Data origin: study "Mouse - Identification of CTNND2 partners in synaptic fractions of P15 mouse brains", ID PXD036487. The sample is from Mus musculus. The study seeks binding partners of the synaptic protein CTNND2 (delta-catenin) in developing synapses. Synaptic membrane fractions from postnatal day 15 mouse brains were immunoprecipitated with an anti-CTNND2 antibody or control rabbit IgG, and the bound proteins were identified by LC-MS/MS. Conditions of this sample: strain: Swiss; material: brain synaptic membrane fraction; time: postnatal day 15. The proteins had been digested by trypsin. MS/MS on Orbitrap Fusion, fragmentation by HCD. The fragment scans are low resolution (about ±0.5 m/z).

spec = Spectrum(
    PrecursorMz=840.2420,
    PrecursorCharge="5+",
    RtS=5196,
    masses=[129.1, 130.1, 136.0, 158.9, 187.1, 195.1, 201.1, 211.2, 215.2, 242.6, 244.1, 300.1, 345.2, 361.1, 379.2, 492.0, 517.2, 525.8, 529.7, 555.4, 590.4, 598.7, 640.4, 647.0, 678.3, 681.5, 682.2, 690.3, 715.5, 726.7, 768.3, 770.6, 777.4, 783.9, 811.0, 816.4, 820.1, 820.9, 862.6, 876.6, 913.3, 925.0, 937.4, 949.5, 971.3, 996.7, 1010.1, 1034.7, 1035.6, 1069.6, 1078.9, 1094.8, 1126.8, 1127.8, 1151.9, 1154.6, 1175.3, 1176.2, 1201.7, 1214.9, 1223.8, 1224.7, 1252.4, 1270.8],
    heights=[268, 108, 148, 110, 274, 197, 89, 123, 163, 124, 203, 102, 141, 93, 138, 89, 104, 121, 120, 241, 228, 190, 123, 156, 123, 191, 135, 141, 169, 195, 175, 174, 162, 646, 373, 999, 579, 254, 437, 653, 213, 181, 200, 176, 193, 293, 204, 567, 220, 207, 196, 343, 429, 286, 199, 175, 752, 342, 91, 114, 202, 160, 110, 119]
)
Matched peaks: 244.1: y2+; 345.2: y3+; 555.4: y5+; 913.3: y9+; 1154.6: y12+; 937.4: y18++; 1034.7: y20++; 1126.8: y22++; 1175.3: y23++; 783.9: y23+++; 1223.8: y24++; 816.4: y24+++; 715.5: b7+; 862.6: b8+; 949.5: b9+; 820.1: b15++; 876.6: b16++; 925.0: b17++; 129.1: y1-H2O+; 211.2: b2-NH3+
Proposed sequence: KVAAETDFSKGLDFEIPPPSPPLNLHELSGPAEGTPLTPK, probability 0.90
Molecular formula: C191H298N46O60 | Theoretical neutral mass: 4196.1681 Da | Precursor error: +1.3 ppm | Intensity explained: 49% | Bonds covered: 14 of 39 | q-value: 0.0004 | Organism: Mus musculus